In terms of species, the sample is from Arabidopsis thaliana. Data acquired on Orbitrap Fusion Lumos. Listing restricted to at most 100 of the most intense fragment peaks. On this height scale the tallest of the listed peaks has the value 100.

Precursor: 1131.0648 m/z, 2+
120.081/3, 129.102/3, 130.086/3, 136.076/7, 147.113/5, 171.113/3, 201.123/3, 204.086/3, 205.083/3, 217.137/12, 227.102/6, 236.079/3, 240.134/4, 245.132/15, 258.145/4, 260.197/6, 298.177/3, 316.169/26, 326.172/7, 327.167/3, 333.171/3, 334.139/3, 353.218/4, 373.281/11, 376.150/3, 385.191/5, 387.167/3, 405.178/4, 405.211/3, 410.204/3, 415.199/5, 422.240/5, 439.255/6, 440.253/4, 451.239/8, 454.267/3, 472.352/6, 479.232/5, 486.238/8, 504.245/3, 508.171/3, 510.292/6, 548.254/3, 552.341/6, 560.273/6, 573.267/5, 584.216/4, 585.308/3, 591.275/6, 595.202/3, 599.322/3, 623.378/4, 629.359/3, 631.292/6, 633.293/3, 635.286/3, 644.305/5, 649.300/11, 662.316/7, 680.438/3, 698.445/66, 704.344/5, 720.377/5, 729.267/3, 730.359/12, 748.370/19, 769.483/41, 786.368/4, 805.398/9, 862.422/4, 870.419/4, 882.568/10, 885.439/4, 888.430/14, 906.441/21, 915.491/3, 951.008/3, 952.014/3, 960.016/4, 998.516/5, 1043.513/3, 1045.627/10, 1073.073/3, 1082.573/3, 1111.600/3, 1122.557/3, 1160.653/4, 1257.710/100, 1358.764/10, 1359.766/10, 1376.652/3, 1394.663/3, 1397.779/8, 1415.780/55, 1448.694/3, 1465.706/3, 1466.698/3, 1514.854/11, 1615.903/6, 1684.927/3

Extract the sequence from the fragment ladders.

The precursor ion at m/z 1131.0648 carries charge 2+, so its neutral mass is 2260.115 Da.

The y ladder begins at 19.018 (water plus a proton) and is read from the C-terminus:
y1 147.113: +128.095 = K
y2 260.197: +113.084 = L/I
y3 373.281: +113.084 = L/I
y4 472.352: +99.071 = V
y6 698.445: +226.093 = a gap that fits E + P (order open)
y7 769.483: +71.038 = A
y8 882.568: +113.085 = L/I
y9 1045.627: +163.059 = Y
y10 1160.653: +115.026 = D
y11 1257.710: +97.057 = P
y12 1358.764: +101.054 = T
y13 1415.780: +57.016 = G
y14 1514.854: +99.074 = V
y15 1615.903: +101.049 = T
Intact peptide (MH+) less the final y ion: 645.22 = a gap of unknown composition

In the b series, reading runs from the N-terminus and begins at a proton (1.007):
b2 245.132: +244.125 = a gap that fits F + P, or L/I + M (order open)
b3 316.169: +71.037 = A
b4 479.232: +163.063 = Y

From b 479.232, y 1615.903 and the neutral mass: 166.99 = S(+79.97)

Reading, N- to C-terminus: (244.125 Da)AYS(ph)TVGTPDYLA(226.093 Da)VLLK (unresolved stretches are given as masses). Read L as L or I.

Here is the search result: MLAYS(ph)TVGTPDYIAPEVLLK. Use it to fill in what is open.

Gap 244.125 -> ML (244.125)
Gap 226.093 -> PE (226.095)
The whole peptide comes to 2260.110 Da, against 2260.115 measured.

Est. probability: 95%
Peak assignments:
129.10	y1-18
130.09	y1-17
136.08	Imm-Y
147.11	y1
201.12	internal TV
217.14	a2
227.10	internal PE
240.13	internal TVG-18
245.13	b2
258.15	internal TVG
260.20	y2
316.17	b3
326.17	internal PEV
373.28	y3
376.15	internal PDY
439.26	internal PEVL
440.25	internal PEVL+i
451.24	a4
472.35	y4
479.23	b4
548.25	b5-98
552.34	internal PEVLL
560.27	internal PDYIA
629.36	y11(2+)
649.30	b6-98
680.44	y6-18
698.45	y6
729.27	b6-18
748.37	b7-98
769.48	y7
805.40	b8-98
882.57	y8
906.44	b9-98
960.02	y18-98(2+)
1045.63	y9
1122.56	precursor-17(2+)
1160.65	y10
1257.71	y11
1358.76	y12
1359.77	y12+i
1394.66	b13-98
1397.78	y13-18
1415.78	y13
1465.71	b14-98
1466.70	b14-98+i
1514.85	y14
1615.90	y15
1684.93	y16-98